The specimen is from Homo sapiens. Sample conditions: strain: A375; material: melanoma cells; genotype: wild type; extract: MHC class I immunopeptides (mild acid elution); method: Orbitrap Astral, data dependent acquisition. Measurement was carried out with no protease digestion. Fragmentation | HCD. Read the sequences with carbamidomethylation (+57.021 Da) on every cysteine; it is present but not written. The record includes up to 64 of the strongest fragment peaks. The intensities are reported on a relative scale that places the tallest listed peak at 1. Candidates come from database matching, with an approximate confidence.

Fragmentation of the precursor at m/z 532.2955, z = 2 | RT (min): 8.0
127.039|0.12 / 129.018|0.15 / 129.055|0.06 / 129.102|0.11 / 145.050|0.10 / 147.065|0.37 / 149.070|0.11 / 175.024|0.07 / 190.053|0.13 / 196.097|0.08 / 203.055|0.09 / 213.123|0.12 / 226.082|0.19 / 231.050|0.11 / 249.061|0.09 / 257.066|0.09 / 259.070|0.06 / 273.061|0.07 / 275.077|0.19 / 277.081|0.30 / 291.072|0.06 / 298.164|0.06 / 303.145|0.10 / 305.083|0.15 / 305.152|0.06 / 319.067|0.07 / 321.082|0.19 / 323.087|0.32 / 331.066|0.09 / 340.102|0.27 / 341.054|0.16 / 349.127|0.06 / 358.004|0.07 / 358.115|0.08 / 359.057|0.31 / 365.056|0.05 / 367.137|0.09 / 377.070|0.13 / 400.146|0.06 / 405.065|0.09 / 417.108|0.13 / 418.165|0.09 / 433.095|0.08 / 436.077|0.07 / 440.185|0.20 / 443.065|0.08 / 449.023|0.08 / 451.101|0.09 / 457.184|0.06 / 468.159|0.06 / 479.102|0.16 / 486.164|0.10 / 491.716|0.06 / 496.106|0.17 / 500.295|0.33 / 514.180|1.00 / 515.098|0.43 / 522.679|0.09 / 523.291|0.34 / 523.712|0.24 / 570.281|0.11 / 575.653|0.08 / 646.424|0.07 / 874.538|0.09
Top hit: (ac)-M(ox)DLSGVKKK 90%
PTMs: acetylation on the N-terminus and oxidation on M1; Mass error: +2.0 ppm; Intensity explained: 14%; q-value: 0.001; Organism: Homo sapiens; Precursor neutral mass: 1062.576 Da
Marked peaks:
  129.102 y1-H2O
  190.053 b1
  305.083 b2
  418.165 b3
  500.295 p-CH4SO^2
  523.291 p-H2O^2
  646.424 y6
  874.538 y8